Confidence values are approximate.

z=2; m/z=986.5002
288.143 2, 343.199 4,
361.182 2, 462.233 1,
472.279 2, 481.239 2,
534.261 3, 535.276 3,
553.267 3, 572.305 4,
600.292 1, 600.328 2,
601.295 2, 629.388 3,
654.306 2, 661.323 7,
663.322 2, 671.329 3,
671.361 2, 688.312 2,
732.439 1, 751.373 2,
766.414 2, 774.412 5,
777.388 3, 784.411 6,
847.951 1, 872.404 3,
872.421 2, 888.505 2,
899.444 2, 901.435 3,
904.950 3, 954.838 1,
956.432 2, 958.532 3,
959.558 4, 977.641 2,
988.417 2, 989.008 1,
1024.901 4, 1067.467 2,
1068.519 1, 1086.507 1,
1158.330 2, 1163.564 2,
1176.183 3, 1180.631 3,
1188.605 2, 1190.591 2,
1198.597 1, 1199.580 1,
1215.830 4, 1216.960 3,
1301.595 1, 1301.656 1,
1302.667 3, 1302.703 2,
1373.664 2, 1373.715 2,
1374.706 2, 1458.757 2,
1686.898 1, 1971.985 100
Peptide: TQGALEALDDAILQATGER [confident, 99%]
Explained intensity: 59%
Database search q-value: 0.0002
Species: Caulobacter vibrioides
Observed mass: 1970.986 Da
Fragment matches:
1971.99,prec
661.32,y(6)
784.41,b(8)
774.41,y(7)
572.31,a(6)
671.33,b(7)
958.53,y(9)
751.37,y(14)²⁺
1188.61,y(11)
361.18,y(3)
654.31,b(7)-NH3
766.41,b(8)-H2O
899.44,b(9)
462.23,y(4)
1198.60,b(12)
1301.66,y(12)
600.29,b(6)

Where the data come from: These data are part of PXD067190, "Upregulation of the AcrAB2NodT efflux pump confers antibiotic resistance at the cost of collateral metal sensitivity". Species of origin: Caulobacter vibrioides. Digested with trypsin. Instrument for these spectra: timsTOF Pro.